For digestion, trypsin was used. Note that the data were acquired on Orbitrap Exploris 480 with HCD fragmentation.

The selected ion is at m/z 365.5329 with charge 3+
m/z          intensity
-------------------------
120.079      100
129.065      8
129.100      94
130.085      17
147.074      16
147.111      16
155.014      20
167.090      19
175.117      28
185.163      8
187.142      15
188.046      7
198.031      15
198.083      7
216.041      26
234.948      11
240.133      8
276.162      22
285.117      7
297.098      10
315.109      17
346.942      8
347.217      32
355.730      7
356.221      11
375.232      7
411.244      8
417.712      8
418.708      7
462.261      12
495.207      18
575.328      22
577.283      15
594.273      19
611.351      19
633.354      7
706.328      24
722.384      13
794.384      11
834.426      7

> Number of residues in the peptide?
9 residues in total.

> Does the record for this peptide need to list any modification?
Nope.

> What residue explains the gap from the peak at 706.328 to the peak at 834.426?
The gap equals 128.098 and corresponds to lysine (K), which has a residue mass of 128.095.

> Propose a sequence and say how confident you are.
FLKEDSVTR
Chance of being right: 99%
Competing matches: none

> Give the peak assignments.
120.079 [imm F]; 175.117 [y1]; 276.162 [y2]; 375.232 [y3]; 417.712 [y7^2]; 462.261 [y4]; 577.283 [y5]; 706.328 [y6]; 834.426 [y7]

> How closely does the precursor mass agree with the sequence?
Calculated m/z 365.5329 implies an error of +0.1 ppm.

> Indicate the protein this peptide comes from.
DExH-box ATP-dependent RNA helicase DExH12 (BRR2A, Q9SYP1), residues 775 to 783 (not unique: other genes encoding it, 3).

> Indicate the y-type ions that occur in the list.
y1, y2, y3, y4, y5, y6 and y7.